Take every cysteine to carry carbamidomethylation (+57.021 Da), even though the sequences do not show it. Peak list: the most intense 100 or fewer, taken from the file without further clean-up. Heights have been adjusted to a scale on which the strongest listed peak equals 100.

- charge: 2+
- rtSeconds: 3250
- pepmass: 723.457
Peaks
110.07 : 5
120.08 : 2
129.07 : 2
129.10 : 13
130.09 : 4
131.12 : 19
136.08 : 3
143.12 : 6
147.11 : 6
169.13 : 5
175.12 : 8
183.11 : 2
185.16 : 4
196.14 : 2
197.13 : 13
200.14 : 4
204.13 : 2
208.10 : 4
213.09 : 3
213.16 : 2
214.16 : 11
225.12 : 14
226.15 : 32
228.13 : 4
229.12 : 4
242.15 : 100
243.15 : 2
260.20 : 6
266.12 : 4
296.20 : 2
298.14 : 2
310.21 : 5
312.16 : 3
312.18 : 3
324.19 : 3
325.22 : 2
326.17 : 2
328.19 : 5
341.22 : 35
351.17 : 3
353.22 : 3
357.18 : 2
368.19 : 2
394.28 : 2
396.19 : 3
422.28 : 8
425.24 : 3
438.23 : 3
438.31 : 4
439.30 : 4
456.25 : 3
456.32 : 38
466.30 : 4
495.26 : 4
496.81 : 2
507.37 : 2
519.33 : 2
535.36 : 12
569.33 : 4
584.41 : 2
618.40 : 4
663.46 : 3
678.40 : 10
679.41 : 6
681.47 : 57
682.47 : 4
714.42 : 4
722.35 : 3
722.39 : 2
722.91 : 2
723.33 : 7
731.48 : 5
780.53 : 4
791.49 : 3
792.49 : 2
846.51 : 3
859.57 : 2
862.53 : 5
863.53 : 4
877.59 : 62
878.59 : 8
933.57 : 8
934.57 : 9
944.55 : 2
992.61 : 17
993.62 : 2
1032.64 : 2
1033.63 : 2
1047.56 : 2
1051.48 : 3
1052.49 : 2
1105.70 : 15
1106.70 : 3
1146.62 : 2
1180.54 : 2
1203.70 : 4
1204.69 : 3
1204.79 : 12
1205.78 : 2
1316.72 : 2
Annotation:
- 129.10: y1-18
- 130.09: y1-17
- 147.11: y1
- 169.13: int(PV-28)
- 185.16: int(VL-28)
- 197.13: int(PV)
- 200.14: int(QV-28)
- 213.09: int(DP)
- 213.16: int(VL)
- 214.16: a2
- 225.12: b2-17
- 226.15: int(PK)
- 228.13: int(QV)
- 229.12: int(LD)
- 242.15: b2
- 243.15: b2 iso1
- 260.20: y2
- 310.21: int(PVI)
- 312.16: int(DPV)
- 324.19: b3-17
- 325.22: int(VPK)
- 326.17: int(LDP)
- 328.19: int(VLD)
- 341.22: b3
- 422.28: int(PVPK)
- 425.24: int(VLDP)
- 438.31: y4-18
- 439.30: y8^2
- 456.25: int(QVLD)
- 456.32: y4
- 496.81: y9^2
- 519.33: int(PVPKP)
- 535.36: int(PKPVI)
- 569.33: b5
- 584.41: y5
- 618.40: int(PVPKPV)
- 681.47: y6
- 682.47: y6 iso1
- 780.53: y7
- 877.59: y8
- 878.59: y8 iso1
- 992.61: y9
- 993.62: y9 iso1
- 1105.70: y10
- 1106.70: y10 iso1
Candidate sequences:
1. LQVLDPVPKPVIK, 99%
Mods: none | Molecular formula: C69H120N16O17 | Calculated monoisotopic mass: 1444.9017 Da | Explained intensity: 72% | Protein: CD48 antigen (CD48, P09326) | Position in protein: 125-137 | Protein's organism: Homo sapiens

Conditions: Material from Homo sapiens was analysed. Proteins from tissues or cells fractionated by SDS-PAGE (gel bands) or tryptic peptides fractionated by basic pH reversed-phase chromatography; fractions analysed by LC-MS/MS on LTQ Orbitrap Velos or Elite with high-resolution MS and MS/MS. Digestion was done with trypsin. Acquired with HCD fragmentation.